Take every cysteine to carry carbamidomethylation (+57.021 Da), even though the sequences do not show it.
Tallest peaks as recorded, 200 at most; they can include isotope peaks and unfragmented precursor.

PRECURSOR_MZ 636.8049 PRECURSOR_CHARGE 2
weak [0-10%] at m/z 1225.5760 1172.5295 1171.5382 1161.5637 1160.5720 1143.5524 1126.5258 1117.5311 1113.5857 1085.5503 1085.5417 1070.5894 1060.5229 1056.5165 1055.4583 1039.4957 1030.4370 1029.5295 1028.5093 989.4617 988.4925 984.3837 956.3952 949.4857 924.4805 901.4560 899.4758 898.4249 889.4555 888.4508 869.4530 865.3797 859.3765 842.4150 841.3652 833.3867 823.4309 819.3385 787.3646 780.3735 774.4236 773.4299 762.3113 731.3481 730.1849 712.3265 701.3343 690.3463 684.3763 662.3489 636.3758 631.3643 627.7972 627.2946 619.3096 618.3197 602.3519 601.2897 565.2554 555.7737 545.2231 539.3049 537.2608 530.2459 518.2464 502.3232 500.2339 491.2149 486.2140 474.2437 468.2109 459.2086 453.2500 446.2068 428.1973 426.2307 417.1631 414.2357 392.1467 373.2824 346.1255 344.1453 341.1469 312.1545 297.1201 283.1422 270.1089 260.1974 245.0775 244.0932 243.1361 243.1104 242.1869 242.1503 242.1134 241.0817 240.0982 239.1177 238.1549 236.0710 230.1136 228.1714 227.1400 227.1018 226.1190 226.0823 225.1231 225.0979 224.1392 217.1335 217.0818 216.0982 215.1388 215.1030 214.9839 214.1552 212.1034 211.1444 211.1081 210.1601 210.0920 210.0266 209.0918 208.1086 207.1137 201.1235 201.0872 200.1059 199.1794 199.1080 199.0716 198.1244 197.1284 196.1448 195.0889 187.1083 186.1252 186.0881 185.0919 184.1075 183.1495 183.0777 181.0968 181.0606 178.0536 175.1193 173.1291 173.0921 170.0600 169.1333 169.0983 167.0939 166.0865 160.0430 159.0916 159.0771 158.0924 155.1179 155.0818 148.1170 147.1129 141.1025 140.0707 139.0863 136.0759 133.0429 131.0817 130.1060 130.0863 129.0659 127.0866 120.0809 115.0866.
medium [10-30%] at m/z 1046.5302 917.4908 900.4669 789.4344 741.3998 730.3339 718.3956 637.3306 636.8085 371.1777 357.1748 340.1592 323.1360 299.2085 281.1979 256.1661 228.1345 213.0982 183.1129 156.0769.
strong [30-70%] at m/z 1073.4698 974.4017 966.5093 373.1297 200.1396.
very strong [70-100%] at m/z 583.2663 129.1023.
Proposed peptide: AKVDEFPLCGH - 99%
Chemical formula: C56H85N15O17S | Error: -1.3 ppm | Explained intensity: 43% | Bond coverage: 10 of 10 | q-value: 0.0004 | Observed mass: 1271.595 Da | Cleavage: one end was not made by the enzyme | Order taken from the database: none
Ion assignments:
  120.08 imm F
  133.04 imm C(cam)
  156.08 y1+
  183.11 b2-NH3+
  183.15 int. PL-CO
  187.11 int. VD-CO
  195.09 y2-H2O+
  200.14 b2+
  211.14 int. PL
  213.10 y2+
  215.10 int. VD
  217.08 int. DE-CO
  228.17 int. KV
  245.08 int. DE
  281.20 b3-H2O+
  299.21 b3+
  344.15 int. VDE
  371.18 int. PLC
  373.13 y3+
  392.15 int. DEF
  414.24 b4+
  428.20 int. PLCG
  486.21 y4+
  491.21 int. VDEF
  518.25 int. FPLC
  583.27 y5+
  601.29 y10++
  636.81 precursor++
  662.35 a6+
  690.35 b6+
  730.33 y6+
  841.37 y7-H2O+
  859.38 y7+
  956.40 y8-H2O+
  974.40 y8+
  1055.46 y9-H2O+
  1060.52 b9+
  1073.47 y9+
  1117.53 b10+

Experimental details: The biological source of the sample is Mus musculus. Recorded for this sample: strain: EGFP-SSC cell line; material: spermatogonial stem cell lysate; time: 48 h differentiation co-culture; extract: biotin-streptavidin peptide pull-down, on-bead digest. Proteolysis was carried out with trypsin. Note that the instrument was Orbitrap Fusion Lumos. The peak lists were processed by MaxQuant, which moves fragments of known charge to their 1+ m/z.